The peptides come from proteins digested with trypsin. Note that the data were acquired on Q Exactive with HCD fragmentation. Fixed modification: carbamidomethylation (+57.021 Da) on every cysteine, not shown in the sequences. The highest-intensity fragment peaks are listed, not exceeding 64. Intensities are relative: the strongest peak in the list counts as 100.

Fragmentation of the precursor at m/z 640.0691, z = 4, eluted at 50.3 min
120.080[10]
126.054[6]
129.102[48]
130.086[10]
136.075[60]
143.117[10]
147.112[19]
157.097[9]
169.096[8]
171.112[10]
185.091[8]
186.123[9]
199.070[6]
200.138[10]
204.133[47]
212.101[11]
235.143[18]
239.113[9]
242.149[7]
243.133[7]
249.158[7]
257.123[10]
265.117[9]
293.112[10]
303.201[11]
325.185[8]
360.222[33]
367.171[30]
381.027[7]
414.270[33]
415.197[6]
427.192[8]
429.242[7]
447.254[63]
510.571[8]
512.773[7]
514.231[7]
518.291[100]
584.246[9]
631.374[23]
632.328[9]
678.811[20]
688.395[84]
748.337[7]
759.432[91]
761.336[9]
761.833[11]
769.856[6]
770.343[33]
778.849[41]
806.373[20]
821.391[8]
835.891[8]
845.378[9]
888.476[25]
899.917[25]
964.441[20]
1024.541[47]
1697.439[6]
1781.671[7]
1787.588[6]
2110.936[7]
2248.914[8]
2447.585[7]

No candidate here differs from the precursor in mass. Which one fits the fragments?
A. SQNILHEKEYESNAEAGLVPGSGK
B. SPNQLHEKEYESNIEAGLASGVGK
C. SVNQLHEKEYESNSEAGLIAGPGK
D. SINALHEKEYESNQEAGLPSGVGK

Answer B: SPNQLHEKEYESNIEAGLASGVGK. Count of matched b and y ions: 2 for A, 15 for B, 3 for C and 5 for D.

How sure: very high, 99%
Peaks accounted for: {"129.10": "y1-H2O", "130.09": "y1-NH3", "136.08": "imm Y", "143.12": "internal-GL-CO", "147.11": "y1", "157.10": "a2", "171.11": "internal-GL", "185.09": "b2", "186.12": "y2-H2O", "204.13": "y2", "212.10": "internal-PN", "242.15": "internal-QL", "243.13": "internal-IE", "265.12": "internal-EY-CO", "293.11": "internal-EY", "303.20": "y3", "360.22": "y4", "427.19": "b4", "429.24": "y5-H2O", "447.25": "y5", "518.29": "y6", "631.37": "y7", "688.40": "y8", "759.43": "y9", "770.34": "b13-NH3^2+", "778.85": "b13^2+", "806.37": "b7", "888.48": "y10", "899.92": "b15^2+"}